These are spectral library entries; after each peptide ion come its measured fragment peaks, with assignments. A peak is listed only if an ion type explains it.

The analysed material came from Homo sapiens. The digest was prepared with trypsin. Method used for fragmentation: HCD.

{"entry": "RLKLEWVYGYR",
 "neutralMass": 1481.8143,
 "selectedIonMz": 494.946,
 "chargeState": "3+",
 "peaks": [[826.484, 4, "b6"], [657.335, 33, "y5"], [640.420, 17, "b5"], [558.268, 100, "y4"], [511.374, 5, "b4"], [398.287, 7, "b3"], [395.204, 37, "y3"], [175.119, 7, "y1"], [159.092, 19, "W immonium"], [136.076, 25, "Y immonium"]]}
Estimated confidence: 0.99

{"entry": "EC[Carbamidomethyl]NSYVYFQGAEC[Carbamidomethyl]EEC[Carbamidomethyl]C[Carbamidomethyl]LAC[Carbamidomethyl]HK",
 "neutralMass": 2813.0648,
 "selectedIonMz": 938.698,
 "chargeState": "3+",
 "peaks": [[1734.628, 20, "y14-NH3"], [1623.606, 59, "y13"], [1495.572, 35, "y11"], [1366.507, 50, "y10"], [1263.027, 19, "y20++"], [1206.478, 41, "y9"], [1162.473, 27, "y18++"], [1081.434, 73, "y17++ iso1"], [1080.927, 38, "y17++"], [1077.434, 30, "y8"], [1031.398, 100, "y16++"], [949.866, 55, "y15++"], [948.384, 22, "y7"], [876.335, 20, "y14++"], [867.825, 55, "y14-NH3++"], [867.336, 20, "y14-H2O++"], [812.300, 51, "y13++"], [735.274, 26, "b6-H2O"], [636.209, 31, "b5-H2O"], [515.238, 43, "y4"], [473.146, 62, "b4-H2O"], [444.201, 48, "y3"], [386.111, 32, "b3-H2O"], [365.144, 25, "internal NSY"], [290.080, 55, "b2"], [284.171, 27, "y2"], [272.070, 61, "b2-H2O"]]}
Estimated confidence: 0.99